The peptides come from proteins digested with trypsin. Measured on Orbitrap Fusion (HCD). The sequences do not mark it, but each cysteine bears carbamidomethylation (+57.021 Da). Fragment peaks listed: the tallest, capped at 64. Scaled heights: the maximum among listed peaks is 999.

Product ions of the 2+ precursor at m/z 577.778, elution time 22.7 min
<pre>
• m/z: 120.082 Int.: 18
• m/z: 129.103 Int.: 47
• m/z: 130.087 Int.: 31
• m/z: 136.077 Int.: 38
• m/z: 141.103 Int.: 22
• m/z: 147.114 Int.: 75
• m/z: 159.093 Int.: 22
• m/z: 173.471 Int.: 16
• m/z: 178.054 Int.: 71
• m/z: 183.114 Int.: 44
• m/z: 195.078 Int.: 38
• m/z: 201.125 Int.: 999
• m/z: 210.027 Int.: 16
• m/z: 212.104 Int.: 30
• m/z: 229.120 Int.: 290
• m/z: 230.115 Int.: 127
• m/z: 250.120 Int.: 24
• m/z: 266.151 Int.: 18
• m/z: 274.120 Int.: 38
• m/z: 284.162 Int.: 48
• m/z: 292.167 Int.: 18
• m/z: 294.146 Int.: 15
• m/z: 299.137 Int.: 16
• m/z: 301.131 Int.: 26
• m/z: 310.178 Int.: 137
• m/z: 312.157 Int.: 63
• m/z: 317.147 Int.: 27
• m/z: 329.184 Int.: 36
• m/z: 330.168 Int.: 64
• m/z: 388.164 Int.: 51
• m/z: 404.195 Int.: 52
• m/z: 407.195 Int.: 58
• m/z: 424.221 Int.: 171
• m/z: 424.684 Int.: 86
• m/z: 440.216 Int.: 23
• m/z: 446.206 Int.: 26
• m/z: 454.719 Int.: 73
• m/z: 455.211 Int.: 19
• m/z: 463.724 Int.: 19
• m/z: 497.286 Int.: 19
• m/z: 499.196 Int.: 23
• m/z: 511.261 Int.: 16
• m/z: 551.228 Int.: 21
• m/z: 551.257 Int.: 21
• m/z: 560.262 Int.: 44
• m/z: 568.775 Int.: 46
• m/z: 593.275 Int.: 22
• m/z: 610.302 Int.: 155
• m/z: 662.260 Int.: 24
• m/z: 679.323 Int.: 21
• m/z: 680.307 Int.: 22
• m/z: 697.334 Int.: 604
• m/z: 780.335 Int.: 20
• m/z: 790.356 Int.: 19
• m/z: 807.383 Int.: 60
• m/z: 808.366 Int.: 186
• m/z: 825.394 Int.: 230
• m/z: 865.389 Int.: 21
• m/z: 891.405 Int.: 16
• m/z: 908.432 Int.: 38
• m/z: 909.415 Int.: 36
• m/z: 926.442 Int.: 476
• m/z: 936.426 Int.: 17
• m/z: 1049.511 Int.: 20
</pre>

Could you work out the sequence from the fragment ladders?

Since the precursor at m/z 577.778 has charge 2+, its neutral mass is 1153.541 Da.

y series, read from the C-terminus, beginning at water plus a proton (19.018):
y1 147.114: +128.096 = K
y2 310.178: +163.064 = Y
y3 424.221: +114.043 = N
y4 610.302: +186.081 = W
y5 697.334: +87.032 = S
y6 825.394: +128.060 = Q
y7 926.442: +101.048 = T
MH+ minus the last y ion: 228.11 = a gap that may be D + L/I, or E + V, or M + P (this step gives no order)

b series, N-terminal end first, starting from the mass of a proton (1.007):
b2 229.120: +228.113 = a gap that may be D + L/I, or E + V, or M + P (this step gives no order)
b3 330.168: +101.048 = T

What the steps support is [228.113 Da]TQSWNYK; they leave the rest open.

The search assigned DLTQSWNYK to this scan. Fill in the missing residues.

228.113 = DL (calculated 228.111)
Whole peptide: calculated 1153.540 Da, measured 1153.541.

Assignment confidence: secure
Matched peaks: y1-H2O 129.103 | y1-NH3 130.087 | imm Y 136.077 | y1 147.114 | imm W 159.093 | a2 201.125 | internal TQ-H2O 212.104 | b2 229.120 | internal TQ 230.115 | internal SW 274.120 | y2-H2O 292.167 | internal TQS-H2O 299.137 | internal WN 301.131 | y2 310.178 | b3-H2O 312.157 | internal TQS 317.147 | b3 330.168 | internal SWN 388.164 | y6-H2O²⁺ 404.195 | y3-NH3 407.195 | y3 424.221 | b4-H2O 440.216 | y7-H2O²⁺ 454.719 | y7-NH3²⁺ 455.211 | y7²⁺ 463.724 | y8-H2O²⁺ 511.261 | internal SWNY 551.228 | parent-H2O²⁺ 568.775 | y4-NH3 593.275 | y4 610.302 | y5-H2O 679.323 | y5-NH3 680.307 | y5 697.334 | y6-H2O 807.383 | y6-NH3 808.366 | y6 825.394 | y7-H2O 908.432 | y7-NH3 909.415 | y7 926.442